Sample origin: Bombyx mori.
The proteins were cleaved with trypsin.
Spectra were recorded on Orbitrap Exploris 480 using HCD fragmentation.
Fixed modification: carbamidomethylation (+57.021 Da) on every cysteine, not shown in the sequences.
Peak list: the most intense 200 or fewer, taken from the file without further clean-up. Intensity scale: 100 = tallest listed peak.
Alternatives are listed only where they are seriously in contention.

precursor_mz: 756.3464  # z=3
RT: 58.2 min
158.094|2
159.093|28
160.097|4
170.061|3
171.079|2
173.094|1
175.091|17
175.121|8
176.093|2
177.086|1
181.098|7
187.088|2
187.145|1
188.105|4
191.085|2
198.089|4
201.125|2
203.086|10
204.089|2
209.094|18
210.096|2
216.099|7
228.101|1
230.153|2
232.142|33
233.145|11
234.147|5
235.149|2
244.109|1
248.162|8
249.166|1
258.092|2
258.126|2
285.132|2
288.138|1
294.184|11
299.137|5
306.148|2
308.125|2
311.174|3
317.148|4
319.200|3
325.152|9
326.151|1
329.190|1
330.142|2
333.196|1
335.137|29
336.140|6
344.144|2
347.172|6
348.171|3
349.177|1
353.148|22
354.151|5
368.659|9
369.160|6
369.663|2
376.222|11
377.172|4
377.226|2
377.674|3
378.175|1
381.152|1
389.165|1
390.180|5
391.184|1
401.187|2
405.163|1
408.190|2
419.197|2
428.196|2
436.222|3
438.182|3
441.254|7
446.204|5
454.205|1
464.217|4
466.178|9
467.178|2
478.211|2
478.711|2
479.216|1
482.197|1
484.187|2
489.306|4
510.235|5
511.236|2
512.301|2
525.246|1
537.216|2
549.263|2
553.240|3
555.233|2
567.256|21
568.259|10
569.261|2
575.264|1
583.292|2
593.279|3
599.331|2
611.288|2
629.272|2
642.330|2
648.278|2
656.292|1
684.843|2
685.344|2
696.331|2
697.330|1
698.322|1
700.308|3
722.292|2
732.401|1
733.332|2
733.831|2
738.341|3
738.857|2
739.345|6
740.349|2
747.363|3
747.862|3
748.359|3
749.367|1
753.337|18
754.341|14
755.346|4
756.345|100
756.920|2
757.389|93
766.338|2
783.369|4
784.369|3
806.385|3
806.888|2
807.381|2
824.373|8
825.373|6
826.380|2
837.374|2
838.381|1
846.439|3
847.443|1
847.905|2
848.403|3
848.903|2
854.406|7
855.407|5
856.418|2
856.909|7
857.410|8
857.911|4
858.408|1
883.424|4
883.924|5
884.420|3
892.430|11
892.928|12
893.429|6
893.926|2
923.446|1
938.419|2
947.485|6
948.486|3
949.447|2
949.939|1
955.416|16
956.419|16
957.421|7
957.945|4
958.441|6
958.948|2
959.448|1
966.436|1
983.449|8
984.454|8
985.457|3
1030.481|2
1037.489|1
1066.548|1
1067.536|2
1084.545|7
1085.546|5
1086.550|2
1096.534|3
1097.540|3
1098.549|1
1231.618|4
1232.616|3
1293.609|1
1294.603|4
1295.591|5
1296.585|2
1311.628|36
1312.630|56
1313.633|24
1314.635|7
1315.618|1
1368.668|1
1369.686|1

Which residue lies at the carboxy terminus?
Lysine, symbol K.

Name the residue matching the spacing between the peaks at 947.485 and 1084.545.
Gap of 137.060 observed, consistent with residue mass 137.059 for histidine (H).

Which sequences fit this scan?
- [Gln->pyro-Glu]-QPGSMATNEHFHTNNEIGATK (prob. 0.99)

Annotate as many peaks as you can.
181.098 a2+, 191.085 b2-H2O+, 209.094 b2+, 210.096 b2+ iso1, 230.153 y2-H2O+, 248.162 y2+, 249.166 y2+ iso1, 319.200 y3+, 325.152 a4+, 330.142 int(TNN), 335.137 b4-H2O+, 336.140 b4-H2O+ iso1, 353.148 b4+, 354.151 b4+ iso1, 376.222 y4+, 377.226 y4+ iso1, 381.152 int(NEH), 466.178 b5-H2O+, 467.178 b5-H2O+ iso1, 484.187 b5+, 489.306 y5+, 537.216 b6-H2O+, 555.233 b6+, 684.843 y12++, 685.344 y12++ iso1, 756.345 prec+++, 806.385 y14++, 806.888 y14++ iso1, 846.439 y8+, 847.443 y8+ iso1, 847.905 y15-H2O++, 848.403 y15-NH3++, 848.903 y15-NH3++ iso1, 856.909 y15++, 857.410 y15++ iso1, 857.911 y15++ iso2, 858.408 y15++ iso3, 883.424 y16-H2O++, 883.924 y16-H2O++ iso1, 884.420 y16-H2O++ iso2, 892.430 y16++, 892.928 y16++ iso1, 893.429 y16++ iso2, 893.926 y16++ iso3, 947.485 y9+, 948.486 y9+ iso1, 957.945 y17++, 958.441 y17++ iso1, 958.948 y17++ iso2, 959.448 y17++ iso3, 1084.545 y10+, 1085.546 y10+ iso1, 1086.550 y10+ iso2, 1231.618 y11+, 1232.616 y11+ iso1, 1368.668 y12+

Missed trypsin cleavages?
No.

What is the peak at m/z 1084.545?
The peak at m/z 1084.545 is assigned to y10+, which represents the last 10 residues (HTNNEIGATK), charge 1+.

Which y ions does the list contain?
y2, y3, y4, y5, y8, y9, y10, y11, y12, y14, y15, y16 and y17.

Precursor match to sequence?
Against the calculated m/z of 756.3430, the error is +4.4 ppm.